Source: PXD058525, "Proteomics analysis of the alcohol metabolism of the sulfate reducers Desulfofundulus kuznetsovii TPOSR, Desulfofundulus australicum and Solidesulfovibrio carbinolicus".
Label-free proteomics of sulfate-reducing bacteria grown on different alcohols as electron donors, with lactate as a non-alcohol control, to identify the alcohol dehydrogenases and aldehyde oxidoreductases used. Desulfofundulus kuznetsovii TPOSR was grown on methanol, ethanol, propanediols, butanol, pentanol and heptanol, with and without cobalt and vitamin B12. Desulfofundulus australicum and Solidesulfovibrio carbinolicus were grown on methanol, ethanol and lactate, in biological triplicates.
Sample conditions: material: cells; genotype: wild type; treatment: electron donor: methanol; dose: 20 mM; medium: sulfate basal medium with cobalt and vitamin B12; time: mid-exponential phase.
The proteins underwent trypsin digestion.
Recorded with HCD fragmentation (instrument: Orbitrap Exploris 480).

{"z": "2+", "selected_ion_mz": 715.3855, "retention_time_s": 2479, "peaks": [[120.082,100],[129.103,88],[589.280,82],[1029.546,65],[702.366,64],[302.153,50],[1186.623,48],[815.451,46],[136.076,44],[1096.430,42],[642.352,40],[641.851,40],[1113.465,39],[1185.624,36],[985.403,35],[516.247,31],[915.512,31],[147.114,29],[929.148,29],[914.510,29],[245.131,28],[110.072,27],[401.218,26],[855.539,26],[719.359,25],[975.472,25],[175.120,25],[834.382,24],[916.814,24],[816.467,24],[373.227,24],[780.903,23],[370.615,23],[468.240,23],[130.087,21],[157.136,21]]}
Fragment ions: 175.120 y1, 589.280 y5, 702.366 y6, 815.451 y7, 914.510 y8, 1029.546 y9, 1185.624 y11, 641.851 y12^2+, 245.131 b2, 302.153 b3, 401.218 b4, 516.247 b5, 373.227 a4, 120.082 imm F, 642.352 y12^2+ 13C, 915.512 y8 13C, 1186.623 y11 13C
Top hit: FPGVDVLLGPEMR
Probability: 0.99
Modified residues: none
Chemical formula: C65H104N16O18S
Mass error: +9.0 ppm
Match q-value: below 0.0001